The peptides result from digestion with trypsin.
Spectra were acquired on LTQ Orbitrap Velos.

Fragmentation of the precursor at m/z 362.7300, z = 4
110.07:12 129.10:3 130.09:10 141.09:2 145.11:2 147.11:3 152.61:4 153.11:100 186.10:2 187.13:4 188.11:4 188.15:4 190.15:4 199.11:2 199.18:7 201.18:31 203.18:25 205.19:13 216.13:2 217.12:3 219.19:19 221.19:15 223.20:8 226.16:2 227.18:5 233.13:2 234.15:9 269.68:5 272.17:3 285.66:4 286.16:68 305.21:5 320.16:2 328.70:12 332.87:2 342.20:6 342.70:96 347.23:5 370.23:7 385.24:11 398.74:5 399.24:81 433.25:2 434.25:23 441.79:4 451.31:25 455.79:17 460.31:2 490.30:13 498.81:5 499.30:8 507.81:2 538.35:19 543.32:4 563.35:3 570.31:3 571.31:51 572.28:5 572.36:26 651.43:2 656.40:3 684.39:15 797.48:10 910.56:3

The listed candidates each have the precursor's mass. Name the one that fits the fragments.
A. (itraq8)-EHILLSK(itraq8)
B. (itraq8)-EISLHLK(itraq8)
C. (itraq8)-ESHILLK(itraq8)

Candidate A: (itraq8)-EHILLSK(itraq8).

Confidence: 0.99
Peak identities: immonium H = 110.07 | int. IL-CO = 199.18 | y1++ = 226.16 | int. IL = 227.18 | y2++ = 269.68 | b2++ = 286.16 | tag ion = 305.21 | b3++ = 342.70 | b4++ = 399.24 | b1 = 434.25 | y1 = 451.31 | b5++ = 455.79 | b6-H2O++ = 490.30 | b6++ = 499.30 | y2 = 538.35 | a2 = 543.32 | b2 = 571.31 | y3 = 651.43 | a3 = 656.40 | b3 = 684.39 | b4 = 797.48 | b5 = 910.56